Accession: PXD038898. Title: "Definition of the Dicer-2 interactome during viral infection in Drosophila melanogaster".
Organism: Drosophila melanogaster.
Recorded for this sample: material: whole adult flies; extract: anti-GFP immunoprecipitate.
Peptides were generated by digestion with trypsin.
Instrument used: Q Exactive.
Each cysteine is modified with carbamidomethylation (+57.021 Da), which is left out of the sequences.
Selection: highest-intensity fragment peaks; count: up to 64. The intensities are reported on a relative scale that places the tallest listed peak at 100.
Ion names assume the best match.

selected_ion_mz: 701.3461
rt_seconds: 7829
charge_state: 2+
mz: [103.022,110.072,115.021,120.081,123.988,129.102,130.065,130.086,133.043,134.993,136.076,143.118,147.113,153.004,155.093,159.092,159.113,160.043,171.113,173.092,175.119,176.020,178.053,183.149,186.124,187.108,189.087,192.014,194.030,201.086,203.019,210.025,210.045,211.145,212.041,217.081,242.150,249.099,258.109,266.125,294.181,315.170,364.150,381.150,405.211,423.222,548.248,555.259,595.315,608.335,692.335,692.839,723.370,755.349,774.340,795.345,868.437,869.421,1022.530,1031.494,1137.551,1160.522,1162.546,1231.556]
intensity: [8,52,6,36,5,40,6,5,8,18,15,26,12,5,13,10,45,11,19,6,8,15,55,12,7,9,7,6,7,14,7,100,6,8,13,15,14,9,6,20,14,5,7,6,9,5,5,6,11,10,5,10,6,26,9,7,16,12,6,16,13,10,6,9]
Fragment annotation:
755.349,y6
143.118,a2
171.113,b2
1031.494,y8
868.437,y7
136.076,imm Y
242.150,b3
595.315,y5
1160.522,y9
692.839,precursor-NH3++
175.119,y1
133.043,imm C(cam)
364.150,internal-AEY
692.335,precursor-H2O++
Likeliest peptide: GIAEYLCGLYSR
Probability correct: 99%
Close rivals: none in contention
Modified residues: only the fixed ones
Formula: C62H96N16O19S
Bonds covered: 7 of 11
Protein match: Transcription initiation factor TFIID subunit 2 (Taf2, Q24325)
Precursor neutral mass: 1400.678 Da